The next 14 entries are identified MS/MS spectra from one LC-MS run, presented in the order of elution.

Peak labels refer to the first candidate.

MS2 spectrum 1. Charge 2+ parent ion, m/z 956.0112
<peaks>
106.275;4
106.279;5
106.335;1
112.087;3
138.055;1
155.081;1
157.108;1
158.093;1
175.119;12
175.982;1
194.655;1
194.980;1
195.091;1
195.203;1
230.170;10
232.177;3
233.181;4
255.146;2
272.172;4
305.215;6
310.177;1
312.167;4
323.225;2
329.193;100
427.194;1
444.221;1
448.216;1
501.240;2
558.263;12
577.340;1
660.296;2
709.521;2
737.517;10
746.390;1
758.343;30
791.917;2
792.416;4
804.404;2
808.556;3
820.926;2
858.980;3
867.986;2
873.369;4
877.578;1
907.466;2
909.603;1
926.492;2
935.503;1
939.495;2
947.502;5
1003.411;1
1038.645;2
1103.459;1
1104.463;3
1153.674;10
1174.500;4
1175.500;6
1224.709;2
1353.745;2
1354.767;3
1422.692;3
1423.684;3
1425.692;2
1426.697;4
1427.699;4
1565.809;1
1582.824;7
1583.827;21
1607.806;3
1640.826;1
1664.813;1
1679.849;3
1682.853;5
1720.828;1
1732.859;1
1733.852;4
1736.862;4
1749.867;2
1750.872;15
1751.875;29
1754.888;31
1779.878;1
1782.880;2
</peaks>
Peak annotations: 175.119 y1, 272.172 y2, 329.193 y3, 444.221 y4, 501.240 y5, 558.263 y6, 758.343 y8, 873.369 y9, 1103.459 y11, 1174.500 y12, 737.517 b1, 808.556 b2, 909.603 b3, 1038.645 b4, 1153.674 b5, 1224.709 b6, 1353.745 b7, 1582.824 b10, 791.917 b10^2, 157.108 y1-H2O, 158.093 y1-NH3, 255.146 y2-NH3, 312.167 y3-NH3, 427.194 y4-NH3, 1565.809 b10-NH3, 709.521 a1, 947.502 precursor-NH3^2, 155.081 internal-GP, 112.087 imm(R-NH3), 305.215 intact tag, 1175.500 y12 isotope
Candidate: [TMTpro]-K[TMTpro]ATEDAEGGDGPR
Estimated confidence: 99%

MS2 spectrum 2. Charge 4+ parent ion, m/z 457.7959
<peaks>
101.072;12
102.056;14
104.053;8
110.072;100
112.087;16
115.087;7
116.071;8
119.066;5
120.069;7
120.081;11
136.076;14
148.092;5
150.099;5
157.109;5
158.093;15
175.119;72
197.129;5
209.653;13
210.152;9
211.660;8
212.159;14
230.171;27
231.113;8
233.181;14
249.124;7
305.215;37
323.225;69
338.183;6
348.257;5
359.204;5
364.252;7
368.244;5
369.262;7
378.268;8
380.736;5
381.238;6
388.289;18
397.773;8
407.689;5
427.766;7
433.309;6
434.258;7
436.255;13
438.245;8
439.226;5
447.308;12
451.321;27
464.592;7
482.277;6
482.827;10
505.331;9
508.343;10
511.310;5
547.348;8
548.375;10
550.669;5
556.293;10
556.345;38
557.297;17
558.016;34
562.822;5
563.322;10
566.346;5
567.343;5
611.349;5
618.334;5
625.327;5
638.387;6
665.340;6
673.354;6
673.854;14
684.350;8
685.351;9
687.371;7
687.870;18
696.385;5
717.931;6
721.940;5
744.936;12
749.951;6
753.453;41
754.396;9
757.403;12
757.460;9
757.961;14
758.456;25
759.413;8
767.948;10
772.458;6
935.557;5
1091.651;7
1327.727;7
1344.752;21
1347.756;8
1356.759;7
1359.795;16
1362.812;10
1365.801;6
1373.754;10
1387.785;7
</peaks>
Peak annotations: 175.119 y1, 368.244 y3^2, 935.557 y5, 1091.651 y7, 369.262 b1^2, 397.773 b2^2, 447.308 b3^2, 482.827 b4^2, 547.348 b5^2, 157.109 y1-H2O, 158.093 y1-NH3, 101.072 imm(Q), 102.056 imm(E), 112.087 imm(R-NH3), 305.215 intact tag
Candidate: [TMTpro]-K[TMTpro]GVAEQK[TMTpro]R
Estimated confidence: 90%

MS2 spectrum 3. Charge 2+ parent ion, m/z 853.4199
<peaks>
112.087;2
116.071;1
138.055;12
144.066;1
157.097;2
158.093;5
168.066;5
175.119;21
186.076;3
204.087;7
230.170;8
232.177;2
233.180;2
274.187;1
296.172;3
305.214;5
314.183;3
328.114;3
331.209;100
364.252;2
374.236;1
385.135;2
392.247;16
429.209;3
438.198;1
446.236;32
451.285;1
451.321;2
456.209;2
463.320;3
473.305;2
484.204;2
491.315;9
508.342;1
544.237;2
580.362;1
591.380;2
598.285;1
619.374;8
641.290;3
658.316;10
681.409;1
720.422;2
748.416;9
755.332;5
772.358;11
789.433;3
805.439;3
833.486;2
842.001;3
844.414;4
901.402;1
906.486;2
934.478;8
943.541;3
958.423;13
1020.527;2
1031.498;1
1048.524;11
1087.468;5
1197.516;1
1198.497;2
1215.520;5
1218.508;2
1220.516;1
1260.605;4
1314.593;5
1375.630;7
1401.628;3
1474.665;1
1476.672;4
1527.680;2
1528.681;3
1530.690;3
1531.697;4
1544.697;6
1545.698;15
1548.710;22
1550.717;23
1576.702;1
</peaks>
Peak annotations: 175.119 y1, 274.187 y2, 331.209 y3, 446.236 y4, 658.316 y6, 772.358 y7, 901.402 y8, 958.423 y9, 1087.468 y10, 544.237 y10^2, 1215.520 y11, 1314.593 y12, 392.247 b1, 491.315 b2, 619.374 b3, 748.416 b4, 805.439 b5, 934.478 b6, 1048.524 b7, 1260.605 b9, 1375.630 b10, 158.093 y1-NH3, 314.183 y3-NH3, 429.209 y4-NH3, 641.290 y6-NH3, 755.332 y7-NH3, 1197.516 y11-H2O, 1198.497 y11-NH3, 473.305 b2-H2O, 1031.498 b7-NH3, 364.252 a1, 463.320 a2, 591.380 a3, 720.422 a4, 906.486 a6, 1020.527 a7, 844.414 precursor-H2O^2, 157.097 internal-GV, 328.114 internal-PDD, 385.135 internal-PDDG, 484.204 internal-PDDGV, 112.087 imm(R-NH3), 305.214 intact tag
Candidate: [TMTpro]-SVQEGENPDDGVR
Estimated confidence: 99%

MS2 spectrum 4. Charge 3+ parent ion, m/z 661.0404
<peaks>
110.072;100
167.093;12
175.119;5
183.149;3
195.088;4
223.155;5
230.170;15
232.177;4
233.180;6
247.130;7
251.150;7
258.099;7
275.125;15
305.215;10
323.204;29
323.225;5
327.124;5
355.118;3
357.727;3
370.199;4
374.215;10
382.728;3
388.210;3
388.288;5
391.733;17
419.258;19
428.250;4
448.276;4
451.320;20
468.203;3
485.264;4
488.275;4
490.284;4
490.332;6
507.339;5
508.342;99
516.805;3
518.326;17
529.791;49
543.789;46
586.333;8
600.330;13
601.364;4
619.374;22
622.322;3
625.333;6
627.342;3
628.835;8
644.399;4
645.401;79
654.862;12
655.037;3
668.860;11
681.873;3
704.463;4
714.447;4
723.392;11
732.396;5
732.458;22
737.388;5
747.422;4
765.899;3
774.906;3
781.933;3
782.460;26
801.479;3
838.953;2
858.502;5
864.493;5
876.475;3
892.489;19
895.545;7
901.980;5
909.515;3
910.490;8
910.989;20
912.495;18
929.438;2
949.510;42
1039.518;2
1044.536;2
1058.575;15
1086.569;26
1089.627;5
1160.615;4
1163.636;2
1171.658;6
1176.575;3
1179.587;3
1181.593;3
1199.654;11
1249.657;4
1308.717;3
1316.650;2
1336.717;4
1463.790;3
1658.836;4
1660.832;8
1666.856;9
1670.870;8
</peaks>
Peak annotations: 451.320 y1, 508.342 y2, 645.401 y3, 323.204 y3^2, 782.460 y4, 391.733 y4^2, 895.545 y5, 448.276 y5^2, 516.805 y6^2, 1089.627 y7, 1249.657 y8, 625.333 y8^2, 681.873 y9^2, 1463.790 y10, 732.396 y10^2, 781.933 y11^2, 419.258 b1, 518.326 b2, 619.374 b3, 732.458 b4, 892.489 b5, 949.510 b6, 1086.569 b7, 543.789 b7^2, 1199.654 b8, 600.330 b8^2, 1336.717 b9, 668.860 b9^2, 737.388 b10^2, 765.899 b11^2, 723.392 y10-H2O^2, 601.364 b3-H2O, 714.447 b4-H2O, 490.332 a2, 704.463 a4, 864.493 a5, 1058.575 a7, 1171.658 a8, 1308.717 a9, 655.037 precursor-H2O^3, 167.093 internal-GH-CO, 195.088 internal-GH, 223.155 internal-HL-CO, 247.130 internal-HH-CO, 251.150 internal-HL, 275.125 internal-HH, 355.118 internal-C[Carbamidomethyl]GH, 388.210 internal-HLH, 468.203 internal-LC[Carbamidomethyl]GH, 110.072 imm(H), 305.215 intact tag
Candidate: [TMTpro]-NVTLC[Carbamidomethyl]GHLHHGK[TMTpro]
Estimated confidence: 99%

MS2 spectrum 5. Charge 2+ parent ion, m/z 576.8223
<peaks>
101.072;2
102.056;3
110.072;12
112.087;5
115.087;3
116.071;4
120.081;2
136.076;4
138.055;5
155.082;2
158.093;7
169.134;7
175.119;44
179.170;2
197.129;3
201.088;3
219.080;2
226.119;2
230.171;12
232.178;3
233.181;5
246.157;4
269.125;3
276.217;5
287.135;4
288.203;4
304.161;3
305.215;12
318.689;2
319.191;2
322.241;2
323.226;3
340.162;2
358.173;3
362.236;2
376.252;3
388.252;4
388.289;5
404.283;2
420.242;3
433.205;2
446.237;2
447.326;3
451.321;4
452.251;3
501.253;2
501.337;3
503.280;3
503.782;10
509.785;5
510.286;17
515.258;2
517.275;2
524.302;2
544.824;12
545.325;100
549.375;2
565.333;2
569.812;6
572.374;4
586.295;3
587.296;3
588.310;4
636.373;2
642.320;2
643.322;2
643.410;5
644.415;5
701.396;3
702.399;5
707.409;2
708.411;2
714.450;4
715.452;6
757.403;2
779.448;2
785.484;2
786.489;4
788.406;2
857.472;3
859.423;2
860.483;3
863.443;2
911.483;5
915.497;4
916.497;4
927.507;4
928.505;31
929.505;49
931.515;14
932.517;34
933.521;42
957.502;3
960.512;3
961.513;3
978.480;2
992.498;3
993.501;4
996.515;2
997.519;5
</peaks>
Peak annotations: 175.119 y1, 304.161 y2, 446.237 y4, 517.275 y5, 588.310 y6, 701.396 y7, 452.251 b1, 565.333 b2, 636.373 b3, 707.409 b4, 158.093 y1-NH3, 287.135 y2-NH3, 358.173 y3-NH3, 501.337 b2-CH4SO, 572.374 b3-CH4SO, 643.410 b4-CH4SO, 714.450 b5-CH4SO, 785.484 b6-CH4SO, 960.512 b7-H2O, 544.824 precursor-CH4SO^2, 102.056 imm(E), 112.087 imm(R-NH3), 305.215 intact tag, 961.513 b7-H2O isotope
Candidate: [TMTpro]-M[Oxidation]LAAAAER
Estimated confidence: 90%

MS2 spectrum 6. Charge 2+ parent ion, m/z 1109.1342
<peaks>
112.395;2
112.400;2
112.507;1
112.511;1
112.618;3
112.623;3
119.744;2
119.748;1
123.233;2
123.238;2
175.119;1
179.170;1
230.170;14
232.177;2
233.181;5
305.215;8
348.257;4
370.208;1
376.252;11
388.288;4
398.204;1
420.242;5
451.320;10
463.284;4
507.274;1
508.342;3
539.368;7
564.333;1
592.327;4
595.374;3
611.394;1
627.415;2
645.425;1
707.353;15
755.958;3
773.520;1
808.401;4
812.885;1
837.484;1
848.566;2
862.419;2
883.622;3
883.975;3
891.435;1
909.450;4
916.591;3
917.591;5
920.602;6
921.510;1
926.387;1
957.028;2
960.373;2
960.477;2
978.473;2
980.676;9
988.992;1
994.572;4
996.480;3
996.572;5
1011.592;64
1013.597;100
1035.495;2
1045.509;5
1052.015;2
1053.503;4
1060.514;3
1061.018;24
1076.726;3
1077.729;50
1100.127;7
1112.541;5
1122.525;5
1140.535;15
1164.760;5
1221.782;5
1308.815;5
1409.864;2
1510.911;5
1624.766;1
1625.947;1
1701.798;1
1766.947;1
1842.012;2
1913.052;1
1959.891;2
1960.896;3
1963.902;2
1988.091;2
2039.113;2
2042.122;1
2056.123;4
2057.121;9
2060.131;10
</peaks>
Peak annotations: 451.320 y1, 883.622 y2, 980.676 y3, 1077.729 y4, 1164.760 y5, 1221.782 y6, 611.394 y6^2, 1308.815 y7, 1409.864 y8, 1510.911 y9, 755.958 y9^2, 1625.947 y10, 1842.012 y12, 921.510 y12^2, 376.252 b1, 463.284 b2, 592.327 b3, 707.353 b4, 808.401 b5, 909.450 b6, 996.480 b7, 1053.503 b8, 1140.535 b9, 1766.947 b12, 883.975 b12^2, 891.435 b6-H2O, 978.473 b7-H2O, 1035.495 b8-H2O, 1122.525 b9-H2O, 348.257 a1, 564.333 a3, 1112.541 a9, 1100.127 precursor-H2O^2, 627.415 internal-PPK[TMTpro], 305.215 intact tag
Candidate: [TMTpro]-ASEDTTSGSPPK[TMTpro]K[TMTpro]
Estimated confidence: 99%

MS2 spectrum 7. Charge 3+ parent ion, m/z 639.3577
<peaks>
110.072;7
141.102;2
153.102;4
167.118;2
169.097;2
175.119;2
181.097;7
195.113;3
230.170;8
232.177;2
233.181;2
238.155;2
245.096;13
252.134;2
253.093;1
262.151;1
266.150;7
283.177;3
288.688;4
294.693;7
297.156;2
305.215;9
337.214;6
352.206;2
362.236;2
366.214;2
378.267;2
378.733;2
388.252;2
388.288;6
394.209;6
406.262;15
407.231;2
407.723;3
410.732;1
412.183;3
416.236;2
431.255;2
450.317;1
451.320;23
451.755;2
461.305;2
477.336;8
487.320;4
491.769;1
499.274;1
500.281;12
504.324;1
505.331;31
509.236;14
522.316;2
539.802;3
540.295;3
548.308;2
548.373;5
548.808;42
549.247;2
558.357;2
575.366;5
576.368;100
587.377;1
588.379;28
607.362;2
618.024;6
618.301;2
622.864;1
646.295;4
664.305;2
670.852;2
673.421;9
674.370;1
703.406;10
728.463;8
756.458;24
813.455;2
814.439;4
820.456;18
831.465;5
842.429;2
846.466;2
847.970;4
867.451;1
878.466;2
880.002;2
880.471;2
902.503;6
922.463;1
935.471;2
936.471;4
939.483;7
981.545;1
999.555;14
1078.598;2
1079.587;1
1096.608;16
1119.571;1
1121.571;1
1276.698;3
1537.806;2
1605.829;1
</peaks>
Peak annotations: 451.320 y1, 588.379 y2, 294.693 y2^2, 703.406 y3, 352.206 y3^2, 831.465 y4, 416.236 y4^2, 902.503 y5, 451.755 y5^2, 999.555 y6, 500.281 y6^2, 1096.608 y7, 548.808 y7^2, 670.852 y9^2, 406.262 b1, 505.331 b2, 576.368 b3, 673.421 b4, 820.456 b5, 813.455 y4-H2O, 814.439 y4-NH3, 407.231 y4-H2O^2, 407.723 y4-NH3^2, 981.545 y6-H2O, 491.769 y6-NH3^2, 1078.598 y7-H2O, 1079.587 y7-NH3, 539.802 y7-H2O^2, 540.295 y7-NH3^2, 1276.698 y9-CH4SO, 487.320 b2-H2O, 558.357 b3-H2O, 756.458 b5-CH4SO, 378.267 a1, 477.336 a2, 548.373 a3, 618.024 precursor-CH4SO^3, 141.102 internal-AP-CO, 167.118 internal-PP-CO, 169.097 internal-AP, 195.113 internal-PP, 245.096 internal-PM[Oxidation], 253.093 internal-DH, 266.150 internal-PPA, 297.156 internal-PAQ, 394.209 internal-PPAQ, 412.183 internal-PAQD, 509.236 internal-PPAQD, 646.295 internal-PPAQDH, 110.072 imm(H), 305.215 intact tag
Candidate: [TMTpro]-TVAPM[Oxidation]PPAQDHK[TMTpro]
Estimated confidence: 99%

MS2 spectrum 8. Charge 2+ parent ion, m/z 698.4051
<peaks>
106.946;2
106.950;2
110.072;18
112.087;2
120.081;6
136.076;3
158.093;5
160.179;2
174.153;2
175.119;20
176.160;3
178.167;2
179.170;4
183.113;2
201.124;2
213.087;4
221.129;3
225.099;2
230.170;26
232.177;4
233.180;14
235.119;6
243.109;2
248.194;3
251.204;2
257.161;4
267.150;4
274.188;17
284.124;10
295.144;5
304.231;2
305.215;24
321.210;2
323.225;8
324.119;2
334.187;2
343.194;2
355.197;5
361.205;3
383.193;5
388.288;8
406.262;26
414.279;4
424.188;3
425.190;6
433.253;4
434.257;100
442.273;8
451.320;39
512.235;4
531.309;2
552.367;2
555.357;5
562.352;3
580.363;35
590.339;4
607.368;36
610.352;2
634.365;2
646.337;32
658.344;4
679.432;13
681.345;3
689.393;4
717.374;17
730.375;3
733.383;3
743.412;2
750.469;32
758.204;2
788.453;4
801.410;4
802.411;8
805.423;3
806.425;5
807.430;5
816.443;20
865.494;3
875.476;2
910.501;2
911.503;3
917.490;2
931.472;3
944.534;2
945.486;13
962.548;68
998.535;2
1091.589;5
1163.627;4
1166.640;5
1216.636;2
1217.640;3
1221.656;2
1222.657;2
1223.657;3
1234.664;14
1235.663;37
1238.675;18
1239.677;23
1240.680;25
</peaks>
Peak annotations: 451.320 y1, 580.363 y2, 679.432 y3, 750.469 y4, 865.494 y5, 433.253 y5^2, 962.548 y6, 434.257 b1, 531.309 b2, 646.337 b3, 717.374 b4, 816.443 b5, 945.486 b6, 562.352 y2-H2O, 944.534 y6-H2O, 406.262 a1, 788.453 a5, 917.490 a6, 689.393 precursor-H2O^2, 213.087 internal-PD, 284.124 internal-PDA, 383.193 internal-PDAV, 512.235 internal-PDAVE, 305.215 intact tag
Candidate: [TMTpro]-EPDAVEK[TMTpro]
Estimated confidence: 99%

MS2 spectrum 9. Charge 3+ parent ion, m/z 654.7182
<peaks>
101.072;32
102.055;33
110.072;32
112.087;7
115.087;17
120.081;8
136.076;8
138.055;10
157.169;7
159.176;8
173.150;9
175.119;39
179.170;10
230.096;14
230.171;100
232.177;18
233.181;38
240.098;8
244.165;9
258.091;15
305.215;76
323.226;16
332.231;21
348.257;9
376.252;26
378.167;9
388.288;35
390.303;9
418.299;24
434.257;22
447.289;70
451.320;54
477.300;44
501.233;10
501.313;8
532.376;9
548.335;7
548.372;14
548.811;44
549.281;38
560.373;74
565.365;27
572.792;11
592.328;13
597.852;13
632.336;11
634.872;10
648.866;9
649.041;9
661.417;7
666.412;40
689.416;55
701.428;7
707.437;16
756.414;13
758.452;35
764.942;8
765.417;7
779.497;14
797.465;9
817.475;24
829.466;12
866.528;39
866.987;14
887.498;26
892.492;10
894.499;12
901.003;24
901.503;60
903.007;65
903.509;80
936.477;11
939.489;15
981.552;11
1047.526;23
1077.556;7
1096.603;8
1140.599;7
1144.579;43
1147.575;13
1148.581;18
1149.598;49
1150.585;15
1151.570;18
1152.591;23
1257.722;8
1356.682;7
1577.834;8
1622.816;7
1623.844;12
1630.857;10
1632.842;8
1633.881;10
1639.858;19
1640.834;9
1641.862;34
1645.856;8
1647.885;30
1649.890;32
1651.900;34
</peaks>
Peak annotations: 451.320 y1, 565.365 y2, 666.412 y3, 779.497 y4, 866.528 y5, 981.552 y6, 707.437 y7^2, 764.942 y8^2, 434.257 b1, 549.281 b2, 1096.603 b4, 548.811 b4^2, 592.328 b5^2, 648.866 b6^2, 756.414 b8^2, 548.335 y2-NH3, 649.041 precursor-NH3^3, 102.055 imm(E), 305.215 intact tag
Candidate: [TMTpro]-EDK[TMTpro]DSLTNK[TMTpro]
Estimated confidence: 99%

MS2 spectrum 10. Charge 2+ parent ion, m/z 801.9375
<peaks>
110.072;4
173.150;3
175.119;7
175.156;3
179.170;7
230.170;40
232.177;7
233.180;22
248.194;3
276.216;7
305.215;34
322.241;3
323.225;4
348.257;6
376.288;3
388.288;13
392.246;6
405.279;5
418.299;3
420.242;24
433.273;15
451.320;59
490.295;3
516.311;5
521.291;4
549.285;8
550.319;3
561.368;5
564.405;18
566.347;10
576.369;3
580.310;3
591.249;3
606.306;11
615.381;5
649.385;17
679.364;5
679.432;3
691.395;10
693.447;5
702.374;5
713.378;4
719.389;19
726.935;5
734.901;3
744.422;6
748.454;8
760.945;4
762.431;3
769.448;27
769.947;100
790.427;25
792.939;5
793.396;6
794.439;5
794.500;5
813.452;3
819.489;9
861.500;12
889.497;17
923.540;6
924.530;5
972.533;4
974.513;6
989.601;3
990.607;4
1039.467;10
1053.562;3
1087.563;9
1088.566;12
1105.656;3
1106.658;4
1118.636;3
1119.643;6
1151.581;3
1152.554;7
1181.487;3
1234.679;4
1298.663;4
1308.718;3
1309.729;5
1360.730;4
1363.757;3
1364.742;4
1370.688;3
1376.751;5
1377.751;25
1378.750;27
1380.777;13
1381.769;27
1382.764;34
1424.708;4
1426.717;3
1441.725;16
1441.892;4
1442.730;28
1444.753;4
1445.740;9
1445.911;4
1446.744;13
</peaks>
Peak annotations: 451.320 y1, 564.405 y2, 679.432 y3, 924.530 y5, 1053.562 y6, 606.306 y8^2, 392.246 b1, 550.319 b3, 679.364 b4, 793.396 b5, 1039.467 b7, 1152.554 b8, 792.939 precursor-H2O^2, 305.215 intact tag
Candidate: [TMTpro]-SSAENMDLK[TMTpro]
Estimated confidence: 90%

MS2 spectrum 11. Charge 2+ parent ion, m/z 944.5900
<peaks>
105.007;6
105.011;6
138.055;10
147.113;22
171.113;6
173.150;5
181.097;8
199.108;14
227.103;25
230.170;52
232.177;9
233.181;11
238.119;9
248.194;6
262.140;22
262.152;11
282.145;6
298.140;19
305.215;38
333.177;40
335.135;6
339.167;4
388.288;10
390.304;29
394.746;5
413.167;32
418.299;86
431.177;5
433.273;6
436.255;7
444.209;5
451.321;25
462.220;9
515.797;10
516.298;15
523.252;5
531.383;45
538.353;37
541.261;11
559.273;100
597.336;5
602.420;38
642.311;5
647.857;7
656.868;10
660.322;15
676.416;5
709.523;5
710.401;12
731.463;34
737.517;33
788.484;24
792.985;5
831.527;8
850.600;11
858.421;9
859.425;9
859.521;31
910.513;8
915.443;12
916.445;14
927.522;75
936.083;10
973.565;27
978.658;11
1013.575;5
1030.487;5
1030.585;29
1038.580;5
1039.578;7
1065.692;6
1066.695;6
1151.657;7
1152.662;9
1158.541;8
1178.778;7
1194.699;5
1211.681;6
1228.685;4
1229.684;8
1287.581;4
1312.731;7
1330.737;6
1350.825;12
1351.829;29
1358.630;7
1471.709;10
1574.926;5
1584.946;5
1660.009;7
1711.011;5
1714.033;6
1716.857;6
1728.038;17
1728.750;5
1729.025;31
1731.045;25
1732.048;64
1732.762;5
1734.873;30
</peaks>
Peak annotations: 451.321 y1, 538.353 y2, 710.401 y4, 910.513 y6, 1038.580 y7, 1151.657 y8, 737.517 b1, 850.600 b2, 978.658 b3, 1065.692 b4, 1178.778 b5, 1350.825 b7, 709.523 a1, 936.083 precursor-NH3^2, 305.215 intact tag, 1066.695 b4 isotope, 1152.662 y8 isotope
Candidate: [TMTpro]-K[TMTpro]IQSLGDSK[TMTpro]
Estimated confidence: 90%

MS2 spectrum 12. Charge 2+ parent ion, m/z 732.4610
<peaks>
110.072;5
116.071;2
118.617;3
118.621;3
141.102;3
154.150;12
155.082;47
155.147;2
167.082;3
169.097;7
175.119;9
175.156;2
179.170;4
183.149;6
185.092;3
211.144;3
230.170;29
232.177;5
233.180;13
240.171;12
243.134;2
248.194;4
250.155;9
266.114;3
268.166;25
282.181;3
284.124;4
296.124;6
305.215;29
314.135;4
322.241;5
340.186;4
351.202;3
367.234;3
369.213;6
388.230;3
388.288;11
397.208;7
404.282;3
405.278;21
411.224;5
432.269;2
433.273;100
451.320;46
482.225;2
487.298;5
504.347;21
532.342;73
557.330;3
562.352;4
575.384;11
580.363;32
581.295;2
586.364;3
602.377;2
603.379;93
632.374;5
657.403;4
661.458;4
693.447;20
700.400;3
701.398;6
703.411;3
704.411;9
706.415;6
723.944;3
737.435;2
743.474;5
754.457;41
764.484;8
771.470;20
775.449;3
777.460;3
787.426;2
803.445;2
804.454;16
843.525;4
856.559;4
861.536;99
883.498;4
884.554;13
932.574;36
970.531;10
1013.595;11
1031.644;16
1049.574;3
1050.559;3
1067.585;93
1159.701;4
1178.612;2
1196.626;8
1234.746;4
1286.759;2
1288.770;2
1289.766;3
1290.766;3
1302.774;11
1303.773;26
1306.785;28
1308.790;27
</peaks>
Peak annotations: 451.320 y1, 580.363 y2, 693.447 y3, 764.484 y4, 861.536 y5, 932.574 y6, 1031.644 y7, 433.273 b1, 532.342 b2, 603.379 b3, 771.470 b5, 884.554 b6, 1013.595 b7, 562.352 y2-H2O, 843.525 y5-H2O, 405.278 a1, 504.347 a2, 575.384 a3, 743.474 a5, 856.559 a6, 723.944 precursor-NH3^2, 141.102 internal-AP-CO, 169.097 internal-AP, 243.134 internal-IE, 268.166 internal-VAP, 282.181 internal-PAI, 411.224 internal-PAIE, 305.215 intact tag
Candidate: [TMTpro]-QVAPAIEK[TMTpro]
Estimated confidence: 99%

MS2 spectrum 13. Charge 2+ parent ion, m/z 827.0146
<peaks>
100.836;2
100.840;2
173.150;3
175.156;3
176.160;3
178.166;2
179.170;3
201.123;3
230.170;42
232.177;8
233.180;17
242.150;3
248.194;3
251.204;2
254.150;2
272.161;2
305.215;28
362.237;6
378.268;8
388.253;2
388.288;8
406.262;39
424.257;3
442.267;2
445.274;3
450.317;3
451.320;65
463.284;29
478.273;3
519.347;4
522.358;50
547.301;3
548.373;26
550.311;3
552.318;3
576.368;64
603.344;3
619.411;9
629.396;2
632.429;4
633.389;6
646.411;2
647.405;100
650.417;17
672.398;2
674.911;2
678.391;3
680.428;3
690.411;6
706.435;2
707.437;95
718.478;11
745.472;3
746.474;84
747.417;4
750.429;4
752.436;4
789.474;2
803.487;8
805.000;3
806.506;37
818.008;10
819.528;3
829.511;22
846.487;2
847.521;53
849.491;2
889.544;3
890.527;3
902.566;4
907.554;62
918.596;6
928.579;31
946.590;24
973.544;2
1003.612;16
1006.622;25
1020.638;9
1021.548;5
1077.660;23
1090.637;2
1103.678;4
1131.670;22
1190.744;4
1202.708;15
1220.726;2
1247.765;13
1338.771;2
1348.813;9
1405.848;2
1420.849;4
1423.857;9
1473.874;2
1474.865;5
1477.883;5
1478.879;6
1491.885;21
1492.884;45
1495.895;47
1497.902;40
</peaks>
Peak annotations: 451.320 y1, 522.358 y2, 650.417 y3, 707.437 y4, 806.506 y5, 907.554 y6, 1006.622 y7, 1077.660 y8, 1190.744 y9, 1247.765 y10, 406.262 b1, 463.284 b2, 576.368 b3, 647.405 b4, 746.474 b5, 847.521 b6, 946.590 b7, 1003.612 b8, 1131.670 b9, 1202.708 b10, 633.389 y3-NH3, 690.411 y4-NH3, 789.474 y5-NH3, 889.544 y6-H2O, 890.527 y6-NH3, 445.274 b2-H2O, 629.396 b4-H2O, 829.511 b6-H2O, 928.579 b7-H2O, 378.268 a1, 548.373 a3, 619.411 a4, 718.478 a5, 819.528 a6, 918.596 a7, 1103.678 a9, 818.008 precursor-H2O^2, 201.123 internal-VT, 242.150 internal-GLA, 254.150 internal-AVT-H2O, 272.161 internal-AVT, 305.215 intact tag
Candidate: [TMTpro]-TGLAVTVGQAK[TMTpro]
Estimated confidence: 99%

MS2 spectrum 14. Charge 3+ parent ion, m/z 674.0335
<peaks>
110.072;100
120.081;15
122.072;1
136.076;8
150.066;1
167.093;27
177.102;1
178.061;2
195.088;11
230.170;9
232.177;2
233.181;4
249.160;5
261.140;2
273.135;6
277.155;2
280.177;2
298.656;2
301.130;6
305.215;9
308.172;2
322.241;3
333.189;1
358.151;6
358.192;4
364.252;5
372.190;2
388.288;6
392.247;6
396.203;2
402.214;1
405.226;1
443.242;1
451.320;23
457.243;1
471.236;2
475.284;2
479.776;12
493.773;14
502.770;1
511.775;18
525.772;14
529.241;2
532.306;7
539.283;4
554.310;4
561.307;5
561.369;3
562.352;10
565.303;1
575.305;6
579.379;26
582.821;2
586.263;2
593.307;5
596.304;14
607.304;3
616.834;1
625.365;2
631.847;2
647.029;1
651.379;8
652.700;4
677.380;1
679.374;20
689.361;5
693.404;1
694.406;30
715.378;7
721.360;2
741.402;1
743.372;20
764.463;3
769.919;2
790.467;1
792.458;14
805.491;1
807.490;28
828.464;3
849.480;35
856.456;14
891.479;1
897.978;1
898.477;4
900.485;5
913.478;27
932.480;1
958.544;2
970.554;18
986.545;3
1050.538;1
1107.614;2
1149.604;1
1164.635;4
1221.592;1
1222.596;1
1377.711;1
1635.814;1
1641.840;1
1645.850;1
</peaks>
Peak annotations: 451.320 y1, 579.379 y2, 694.406 y3, 807.490 y4, 970.554 y5, 1107.614 y6, 554.310 y6^2, 1164.635 y7, 582.821 y7^2, 741.402 y10^2, 392.247 b1, 539.283 b2, 596.304 b3, 743.372 b4, 856.456 b5, 913.478 b6, 1050.538 b7, 525.772 b7^2, 607.304 b8^2, 721.360 b10^2, 561.369 y2-H2O, 562.352 y2-NH3, 677.380 y3-NH3, 790.467 y4-NH3, 475.284 b2-CH4SO, 532.306 b3-CH4SO, 679.374 b4-CH4SO, 792.458 b5-CH4SO, 849.480 b6-CH4SO, 986.545 b7-CH4SO, 1149.604 b8-CH4SO, 1377.711 b10-CH4SO, 364.252 a1, 715.378 a4, 828.464 a5, 652.700 precursor-CH4SO^3, 167.093 internal-GH-CO, 195.088 internal-GH, 249.160 internal-YL-CO, 273.135 internal-HY-CO, 277.155 internal-YL, 301.130 internal-HY, 308.172 internal-IGH, 358.151 internal-GHY, 471.236 internal-IGHY, 529.241 internal-HYLD, 110.072 imm(H), 120.081 imm(F), 136.076 imm(Y), 305.215 intact tag
Candidate: [TMTpro]-SM[Oxidation]GFIGHYLDQK[TMTpro]
Estimated confidence: 99%

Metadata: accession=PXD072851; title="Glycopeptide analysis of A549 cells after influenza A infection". Sample details: organism: Homo sapiens; influenza A virus; strain: A549; material: cells; fraction: F14. Proteins were subjected to digestion with trypsin. Fragmentation | HCD.